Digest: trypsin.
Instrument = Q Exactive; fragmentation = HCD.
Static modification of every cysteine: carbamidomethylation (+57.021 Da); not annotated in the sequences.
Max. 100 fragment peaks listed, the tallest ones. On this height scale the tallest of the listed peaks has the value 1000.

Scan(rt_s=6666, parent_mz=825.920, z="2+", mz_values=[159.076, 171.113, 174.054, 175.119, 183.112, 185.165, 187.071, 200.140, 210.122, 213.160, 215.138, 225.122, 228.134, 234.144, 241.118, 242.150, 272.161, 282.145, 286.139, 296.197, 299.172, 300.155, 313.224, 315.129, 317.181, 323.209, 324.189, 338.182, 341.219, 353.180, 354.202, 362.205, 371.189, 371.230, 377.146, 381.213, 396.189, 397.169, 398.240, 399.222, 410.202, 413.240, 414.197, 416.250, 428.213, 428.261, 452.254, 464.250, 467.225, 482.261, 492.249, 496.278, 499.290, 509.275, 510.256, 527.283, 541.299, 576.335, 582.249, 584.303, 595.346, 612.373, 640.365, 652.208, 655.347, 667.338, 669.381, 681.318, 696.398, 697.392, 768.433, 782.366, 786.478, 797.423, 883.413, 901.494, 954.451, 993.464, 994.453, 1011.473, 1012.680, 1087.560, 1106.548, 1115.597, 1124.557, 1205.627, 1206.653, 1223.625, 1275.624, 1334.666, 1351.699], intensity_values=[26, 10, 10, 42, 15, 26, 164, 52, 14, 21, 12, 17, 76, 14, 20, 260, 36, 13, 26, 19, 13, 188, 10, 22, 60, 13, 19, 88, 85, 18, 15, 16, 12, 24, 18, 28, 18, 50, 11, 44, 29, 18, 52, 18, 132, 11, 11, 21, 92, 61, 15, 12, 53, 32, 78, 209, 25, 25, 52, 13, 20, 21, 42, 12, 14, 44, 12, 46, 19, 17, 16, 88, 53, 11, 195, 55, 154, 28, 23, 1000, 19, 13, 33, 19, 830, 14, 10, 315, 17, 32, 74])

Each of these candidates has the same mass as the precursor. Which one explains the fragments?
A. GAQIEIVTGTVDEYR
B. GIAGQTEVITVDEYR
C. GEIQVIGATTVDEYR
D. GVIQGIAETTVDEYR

Candidate C.

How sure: confident
Ions assigned: 1011.473 y_9, 1124.557 y_10, 1223.625 y_11, 242.150 internal-IQ, 527.283 b_5, 883.413 y_7, 300.155 b_3, 187.071 b_2, 954.451 y_8, 428.213 b_4, 467.225 y_3, 782.366 y_6, 338.182 y_2, 341.219 internal-IQV, 510.256 b_5-NH3, 228.134 internal-QV, 499.290 a_5, 582.249 y_4, 200.140 internal-QV-CO, 681.318 y_5, 667.338 y_12-H2O++, 640.365 b_6, 175.119 y_1, 272.161 a_3, 1106.548 y_10-H2O, 509.275 b_5-H2O, 1334.666 y_12-NH3, 410.202 b_4-H2O, 993.464 y_9-H2O, 159.076 a_2, 185.165 internal-VI-CO, 994.453 y_9-NH3, 213.160 internal-VI, 612.373 a_6, 353.180 internal-EIQ-H2O, 697.392 b_7, 282.145 b_3-H2O, 371.189 internal-EIQ, 398.240 internal-QVIG, 171.113 internal-IG